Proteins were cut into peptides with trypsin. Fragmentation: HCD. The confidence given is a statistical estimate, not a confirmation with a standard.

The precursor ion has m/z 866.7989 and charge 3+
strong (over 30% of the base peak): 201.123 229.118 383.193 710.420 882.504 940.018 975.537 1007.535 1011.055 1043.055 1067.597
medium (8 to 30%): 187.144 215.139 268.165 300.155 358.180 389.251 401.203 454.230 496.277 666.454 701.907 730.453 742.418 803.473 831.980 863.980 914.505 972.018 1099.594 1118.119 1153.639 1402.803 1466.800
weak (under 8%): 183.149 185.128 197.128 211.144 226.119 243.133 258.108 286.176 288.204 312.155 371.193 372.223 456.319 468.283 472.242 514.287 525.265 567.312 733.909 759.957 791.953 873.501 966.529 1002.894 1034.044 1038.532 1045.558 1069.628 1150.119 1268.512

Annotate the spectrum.
288.204,y2+
389.251,y3+
567.312,y9++
742.418,y12++
791.953,y13++
863.980,y15++
914.505,y16++
972.018,y17++
1007.535,y18++
1043.055,y19++
1099.594,y20++
1150.119,y21++
229.118,b2+
300.155,b3+
401.203,b4+
514.287,b5+
372.223,y3-NH3+
1069.628,y9-CH4SO+
1466.800,y12-NH3+
710.420,y12-CH4SO++
733.909,y12-NH3++
759.957,y13-CH4SO++
831.980,y15-CH4SO++
882.504,y16-CH4SO++
940.018,y17-CH4SO++
975.537,y18-CH4SO++
1011.055,y19-CH4SO++
1034.044,y19-H2O++
1067.597,y20-CH4SO++
1118.119,y21-CH4SO++
383.193,b4-H2O+
496.277,b5-H2O+
201.123,a2+
185.128,int(LA)
187.144,int(TL-CO)
197.128,int(VP)
215.139,int(TL)
243.133,int(LE)
258.108,int(AAD)
268.165,int(LAT-H2O)
286.176,int(LAT)
371.193,int(LAAD)

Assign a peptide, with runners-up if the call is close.
DLATLAADTGSVPPRLEM(+15.99)LLETLR (confidence 0.99)

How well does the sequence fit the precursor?
The computed m/z is 866.7984; the error is therefore +0.5 ppm.

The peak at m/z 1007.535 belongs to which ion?
m/z 1007.535 is labelled y18++, which refers to the last 18 residues (ADTGSVPPRLEMLLETLR), charge 2+.

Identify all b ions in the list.
b2, b3, b4 and b5.